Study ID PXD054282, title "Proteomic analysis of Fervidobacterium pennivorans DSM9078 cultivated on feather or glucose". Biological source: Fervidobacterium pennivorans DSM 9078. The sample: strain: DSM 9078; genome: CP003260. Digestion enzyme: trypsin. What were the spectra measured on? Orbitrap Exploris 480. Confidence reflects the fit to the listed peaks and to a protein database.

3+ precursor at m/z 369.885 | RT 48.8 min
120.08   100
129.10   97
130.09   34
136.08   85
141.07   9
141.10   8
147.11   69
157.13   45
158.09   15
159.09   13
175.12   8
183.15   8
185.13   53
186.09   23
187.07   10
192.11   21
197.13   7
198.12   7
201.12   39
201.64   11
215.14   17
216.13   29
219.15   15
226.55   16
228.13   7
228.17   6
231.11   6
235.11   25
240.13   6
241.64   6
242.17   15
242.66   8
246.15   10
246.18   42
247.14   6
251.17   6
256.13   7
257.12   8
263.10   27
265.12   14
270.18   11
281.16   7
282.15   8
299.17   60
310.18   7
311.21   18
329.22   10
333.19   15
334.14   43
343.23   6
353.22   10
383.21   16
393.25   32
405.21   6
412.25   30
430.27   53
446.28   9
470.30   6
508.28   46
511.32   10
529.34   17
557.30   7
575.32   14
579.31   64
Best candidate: SKLTVADFVK (very high)
Elemental formula: C51H86N12O15; Calculated monoisotopic mass: 1106.6336 Da; Share of listed intensity explained: 50%; Protein: DAK2 domain fusion protein YloV (Ferpe_0055, H9U9M4); Precursor neutral mass: 1106.633 Da; Stretches of unproven order: S1-K2
Ions assigned: 120.08 F immonium; 129.10 y1-H2O; 130.09 y1-NH3; 147.11 y1; 197.13 y3^2; 198.12 b2-H2O; 216.13 b2; 228.17 y2-H2O; 246.18 y2; 311.21 b3-H2O; 329.22 b3; 334.14 int(ADF); 343.23 int(KLT); 393.25 y3; 412.25 b4-H2O; 430.27 b4; 508.28 y4; 511.32 b5-H2O; 529.34 b5; 579.31 y5